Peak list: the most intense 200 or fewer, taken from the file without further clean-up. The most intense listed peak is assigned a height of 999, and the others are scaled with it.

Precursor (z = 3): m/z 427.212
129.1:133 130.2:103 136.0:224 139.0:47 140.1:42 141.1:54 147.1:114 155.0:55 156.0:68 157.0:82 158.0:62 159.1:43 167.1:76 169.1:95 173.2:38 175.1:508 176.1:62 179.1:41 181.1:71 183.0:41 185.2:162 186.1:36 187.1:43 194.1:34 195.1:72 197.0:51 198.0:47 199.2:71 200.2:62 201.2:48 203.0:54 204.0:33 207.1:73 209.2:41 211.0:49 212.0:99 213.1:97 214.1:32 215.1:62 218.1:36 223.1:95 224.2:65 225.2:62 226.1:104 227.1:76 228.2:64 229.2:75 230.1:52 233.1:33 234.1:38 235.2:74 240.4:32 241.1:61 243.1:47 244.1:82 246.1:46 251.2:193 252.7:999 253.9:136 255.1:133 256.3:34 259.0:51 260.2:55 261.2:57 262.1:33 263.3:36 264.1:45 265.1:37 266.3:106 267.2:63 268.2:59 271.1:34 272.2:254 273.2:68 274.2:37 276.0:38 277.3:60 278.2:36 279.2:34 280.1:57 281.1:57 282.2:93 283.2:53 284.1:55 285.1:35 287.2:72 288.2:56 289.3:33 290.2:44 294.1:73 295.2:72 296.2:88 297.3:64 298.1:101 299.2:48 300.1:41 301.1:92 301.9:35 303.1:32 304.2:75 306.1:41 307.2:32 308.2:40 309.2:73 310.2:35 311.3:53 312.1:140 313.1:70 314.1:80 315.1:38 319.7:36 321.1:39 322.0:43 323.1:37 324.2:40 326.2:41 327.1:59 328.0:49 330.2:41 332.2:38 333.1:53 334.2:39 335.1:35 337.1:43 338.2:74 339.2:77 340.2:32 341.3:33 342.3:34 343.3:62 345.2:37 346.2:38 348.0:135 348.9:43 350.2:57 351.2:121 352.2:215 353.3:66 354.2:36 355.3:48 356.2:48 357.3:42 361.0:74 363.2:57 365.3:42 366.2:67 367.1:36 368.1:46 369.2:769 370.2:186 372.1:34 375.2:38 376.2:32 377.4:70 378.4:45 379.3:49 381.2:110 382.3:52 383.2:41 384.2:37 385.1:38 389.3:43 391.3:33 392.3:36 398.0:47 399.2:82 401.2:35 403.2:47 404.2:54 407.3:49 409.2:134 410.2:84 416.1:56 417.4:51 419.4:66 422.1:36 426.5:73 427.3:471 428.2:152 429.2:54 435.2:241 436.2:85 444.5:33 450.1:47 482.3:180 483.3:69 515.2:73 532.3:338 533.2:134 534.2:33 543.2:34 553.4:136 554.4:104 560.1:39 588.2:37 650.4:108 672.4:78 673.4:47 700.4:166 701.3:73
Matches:
#1 HLDS(ph)PPAIPPR	high
PTMs: phosphorylation on S4; Bond coverage: 7 of 10; Protein: Son of sevenless homolog 1 (Sos1, Q62245); Measured neutral mass: 1278.614 Da; Order taken from the database: H1-L2, D3-P5
Marked peaks:
mz,ion
175.1,y1
185.2,y3^2
223.1,a2
251.2,b2
272.2,y2
352.2,y3-17
353.3,y3-17 13C
369.2,y3
370.2,y3 13C
435.2,b4-98
436.2,b4-98 13C
482.3,y4
483.3,y4 13C
532.3,b5-98
553.4,y5
650.4,y6
700.4,b7-98
701.3,b7-98 13C

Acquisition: The sample comes from Mus musculus. Mass spectrometer: Orbitrap Fusion Lumos. Fragments were measured at unit resolution, so match them within 0.5 m/z.